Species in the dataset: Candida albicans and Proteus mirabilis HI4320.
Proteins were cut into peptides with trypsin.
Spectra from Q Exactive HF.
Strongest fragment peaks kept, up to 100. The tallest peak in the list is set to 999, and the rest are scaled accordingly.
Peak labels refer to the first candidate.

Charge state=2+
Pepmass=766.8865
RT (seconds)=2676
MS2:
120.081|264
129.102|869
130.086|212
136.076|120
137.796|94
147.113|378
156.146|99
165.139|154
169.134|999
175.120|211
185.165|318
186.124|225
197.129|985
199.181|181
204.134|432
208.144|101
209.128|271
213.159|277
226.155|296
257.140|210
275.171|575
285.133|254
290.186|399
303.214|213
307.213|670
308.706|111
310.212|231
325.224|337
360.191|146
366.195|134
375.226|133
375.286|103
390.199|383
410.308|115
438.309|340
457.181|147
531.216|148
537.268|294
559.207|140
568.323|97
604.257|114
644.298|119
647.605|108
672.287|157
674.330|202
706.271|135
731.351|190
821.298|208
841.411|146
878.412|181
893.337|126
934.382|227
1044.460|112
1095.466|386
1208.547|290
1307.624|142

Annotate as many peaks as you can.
[(147.113, "y1 +K"), (204.134, "y2 +G"), (275.171, "y3 +A"), (390.199, "y4 +D"), (537.268, "y5 +F"), (674.330, "y6 +H"), (731.351, "y7 +G"), (878.412, "y8 +F"), (1095.466, "y10 +GC[Carbamidomethyl]"), (1208.547, "y11 +I"), (1307.624, "y12 +V"), (226.155, "b2 +KP"), (325.224, "b3 +V"), (438.309, "b4 +I"), (129.102, "y1-H2O"), (130.086, "y1-NH3"), (186.124, "y2-H2O"), (208.144, "b2-H2O"), (209.128, "b2-NH3"), (307.213, "b3-H2O"), (169.134, "internal-PV-CO"), (185.165, "internal-VI-CO"), (197.129, "internal-PV"), (213.159, "internal-VI"), (257.140, "internal-HF-CO"), (285.133, "internal-HF"), (310.212, "internal-PVI"), (457.181, "internal-GHFD"), (120.081, "immonium F")]

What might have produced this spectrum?
KPVIGC[Carbamidomethyl]FGHFDAGK [99%]

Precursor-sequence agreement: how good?
A theoretical m/z of 766.8876 puts the error at -1.4 ppm.

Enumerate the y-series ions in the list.
y1, y2, y3, y4, y5, y6, y7, y8, y10, y11 and y12.